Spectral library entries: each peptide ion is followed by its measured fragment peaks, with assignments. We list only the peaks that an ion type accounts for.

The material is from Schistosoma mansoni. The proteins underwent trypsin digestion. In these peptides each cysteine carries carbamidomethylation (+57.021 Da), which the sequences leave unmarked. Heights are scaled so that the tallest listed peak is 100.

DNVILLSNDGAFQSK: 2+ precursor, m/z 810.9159
120.080 11 imm. F
129.102 6 y1-H2O
130.086 2 y1-NH3
147.113 4 y1
185.165 2 int(VI-CO)
186.124 2 int(NV-CO)
199.181 6 int(IL-CO)
202.082 7 a2
212.066 6 b2-H2O
213.051 5 b2-NH3
213.160 2 int(VI)
214.119 2 int(NV)
227.175 3 int(IL)
230.077 100 b2
234.145 10 y2
276.134 6 int(FQ)
301.150 14 a3
329.145 78 b3
344.193 6 y3-H2O
345.177 5 y3-NH3
362.203 10 y3
363.169 2 int(FQS)
414.235 4 a4
425.203 3 b4-NH3
442.229 28 b4
509.271 16 y4
527.318 2 a5
538.288 5 b5-NH3
555.314 10 b5
580.311 2 y5
637.330 24 y6
752.358 5 y7
849.372 2 y8-NH3
866.401 19 y8
935.419 5 y9-H2O
936.411 3 y9-NH3
953.432 52 y9
1048.507 2 y10-H2O
1049.492 2 y10-NH3
1066.514 41 y10
1161.594 3 y11-H2O
1162.565 3 y11-NH3
1179.602 39 y11
1292.685 17 y12
Reliability: high

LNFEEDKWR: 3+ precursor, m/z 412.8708
86.095 100 imm. L/I
87.056 3 imm. N
88.040 6 imm. D
102.055 11 imm. E
112.087 3 imm. R-NH3
120.081 61 imm. F
159.092 7 imm. W
175.119 25 y1
200.140 2 a2
211.108 3 b2-NH3
228.135 3 b2
249.124 8 int(FE-CO)
277.119 3 int(FE)
358.178 3 b3-NH3
361.199 10 y2
489.293 23 y3
553.750 5 y8-NH3 2+
604.322 14 y4
715.352 8 y5-H2O
733.363 31 y5
845.386 5 y6-NH3
862.408 21 y6
Reliability: high

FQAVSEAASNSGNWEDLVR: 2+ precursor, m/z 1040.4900
175.119 17 y1
200.103 2 int(QA)
217.082 4 int(SE)
258.146 3 int(AVS)
259.108 11 b2-NH3
274.187 6 y2
276.134 69 b2
288.119 6 int(SEA)
299.172 5 int(QAV)
330.144 2 b3-NH3
347.171 66 b3
359.156 3 int(SEAA)
387.271 28 y3
418.245 6 a4
446.240 3 b4
502.298 12 y4
631.341 8 y5
817.421 8 y6
931.459 3 y7
988.484 19 y8
1075.518 24 y9
1172.532 2 y10-NH3
1189.562 16 y10
1258.583 2 y11-H2O
1259.562 6 y11-NH3
1276.592 71 y11
1330.611 3 y12-NH3
1347.628 71 y12
1400.652 2 y13-H2O
1401.645 7 y13-NH3
1418.663 48 y13
1547.709 17 y14
1616.719 11 y15-H2O
1634.743 100 y15
1716.776 2 y16-NH3
1733.803 23 y16
1787.820 3 y17-NH3
1804.851 26 y17
Reliability: high